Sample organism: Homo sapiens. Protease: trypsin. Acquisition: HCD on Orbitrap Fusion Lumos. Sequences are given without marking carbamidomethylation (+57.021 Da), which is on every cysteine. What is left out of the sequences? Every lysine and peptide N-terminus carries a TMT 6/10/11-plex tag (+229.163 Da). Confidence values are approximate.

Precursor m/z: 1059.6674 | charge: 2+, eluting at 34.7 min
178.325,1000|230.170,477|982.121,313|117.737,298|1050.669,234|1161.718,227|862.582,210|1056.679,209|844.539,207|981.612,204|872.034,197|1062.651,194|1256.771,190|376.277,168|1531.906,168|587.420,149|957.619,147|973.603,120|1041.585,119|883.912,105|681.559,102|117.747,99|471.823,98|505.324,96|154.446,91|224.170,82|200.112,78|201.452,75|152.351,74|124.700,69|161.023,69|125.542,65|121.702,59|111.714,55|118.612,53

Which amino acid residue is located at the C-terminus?
Lysine (K)

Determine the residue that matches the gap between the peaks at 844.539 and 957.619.
Taking the difference yields 113.080, in agreement with leucine or isoleucine (L/I), residue mass 113.084.

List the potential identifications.
1. KQEIVAEKEK [99%]

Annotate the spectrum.
  376.277 y_1 +K
  505.324 y_2 +E
  862.582 y_3 +K
  1062.651 y_5 +AE
  1161.718 y_6 +V
  1531.906 y_9 +QEI
  587.420 b_1 +K
  844.539 b_3 +QE
  957.619 b_4 +I
  1056.679 b_5 +V
  1256.771 b_7 +AE
  872.034 b_9^2 +KE
  973.603 y_4-H2O
  1050.669 p-H2O^2
  230.170 cleaved tag

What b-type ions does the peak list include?
b1, b3, b4, b5, b7 and b9.